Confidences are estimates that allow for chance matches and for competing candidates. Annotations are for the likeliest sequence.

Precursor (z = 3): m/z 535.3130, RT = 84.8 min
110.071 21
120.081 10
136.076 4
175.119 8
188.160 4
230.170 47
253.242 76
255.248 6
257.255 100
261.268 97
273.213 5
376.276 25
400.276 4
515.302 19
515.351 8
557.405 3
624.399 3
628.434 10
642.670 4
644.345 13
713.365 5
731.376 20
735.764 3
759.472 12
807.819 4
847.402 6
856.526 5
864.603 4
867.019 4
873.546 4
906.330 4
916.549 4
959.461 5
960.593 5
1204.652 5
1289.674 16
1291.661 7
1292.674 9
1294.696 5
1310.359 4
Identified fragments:
* 376.276 = y(1) +K[TMT6plex]
* 873.546 = y(5)
* 960.593 = y(6) +S
* 1204.652 = y(8) +DE
* 400.276 = b(2) +[TMT6plex]-AV
* 515.302 = b(3) +D
* 644.345 = b(4) +E
* 731.376 = b(5) +S
* 959.461 = b(7) +PM
* 515.351 = y(2)-NH3
* 628.434 = y(3)-NH3
* 759.472 = y(4)-NH3
* 856.526 = y(5)-NH3
* 713.365 = b(5)-H2O
* 273.213 = a(1)
* 230.170 = whole tag
Putative peptide: [TMT6plex]-AVDESPMLRK[TMT6plex] (confident)
Modified residues: a TMT 6/10/11-plex tag on the N-terminus and a TMT 6/10/11-plex tag on K10
Calculated mass: 1602.9169 Da
Precursor error: +0.2 ppm
Backbone bonds with an ion: 6 of 9
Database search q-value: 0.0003
Source protein: IF rod domain-containing protein (MGAL_10B045472, A0A8B6FYZ0)
Protein positions: 229-238
Organism: Mytilus galloprovincialis
Order taken from the database: A1-V2, P6-M7, L8-R9

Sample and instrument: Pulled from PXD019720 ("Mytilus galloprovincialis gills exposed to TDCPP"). The analysed material came from Mytilus galloprovincialis. The sample: run type: fraction series; material: gills; mixed conditions: control, solvent control (acetone) and TDCPP 10 µg/L at 7 and 28 days; extract: high pH reversed-phase peptide fraction; fraction: fraction 5. Protein digestion was performed with trypsin. The data come from LTQ Orbitrap Elite.